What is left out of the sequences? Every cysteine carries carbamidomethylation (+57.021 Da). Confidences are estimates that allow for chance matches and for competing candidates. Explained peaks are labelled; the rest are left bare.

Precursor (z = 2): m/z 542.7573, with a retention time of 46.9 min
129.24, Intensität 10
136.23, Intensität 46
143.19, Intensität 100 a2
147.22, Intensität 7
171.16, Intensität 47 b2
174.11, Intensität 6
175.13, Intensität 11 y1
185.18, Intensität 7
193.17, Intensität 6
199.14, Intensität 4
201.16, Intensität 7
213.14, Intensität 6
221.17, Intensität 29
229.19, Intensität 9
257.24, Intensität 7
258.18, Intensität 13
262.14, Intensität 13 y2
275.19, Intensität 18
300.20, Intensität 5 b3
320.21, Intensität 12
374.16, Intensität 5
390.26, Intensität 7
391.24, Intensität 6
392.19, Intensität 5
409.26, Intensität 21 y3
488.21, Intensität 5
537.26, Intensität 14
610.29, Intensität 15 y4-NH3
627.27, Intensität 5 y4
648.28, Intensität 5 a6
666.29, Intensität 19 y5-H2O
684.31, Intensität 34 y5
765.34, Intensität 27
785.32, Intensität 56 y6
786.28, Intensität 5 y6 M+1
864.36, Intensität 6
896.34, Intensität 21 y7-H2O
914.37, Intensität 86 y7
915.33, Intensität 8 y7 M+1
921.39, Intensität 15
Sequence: AVETGW(+31.99)FSR - 0.90
Modifications: dioxidation on W6
Elemental formula: C48H69N13O16
Calculated monoisotopic mass: 1083.4985 Da
Precursor error: +1.4 ppm
Explained intensity: 62%

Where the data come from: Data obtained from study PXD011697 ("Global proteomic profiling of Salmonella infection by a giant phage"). The biological source of the sample is Salmonella phage SPN3US. Sample details: material: cells; medium: M9CA medium with glucose. The protein sample was treated with trypsin for digestion. Data acquired on Orbitrap Fusion Lumos. MS2 resolution: low (0.5 m/z tolerance).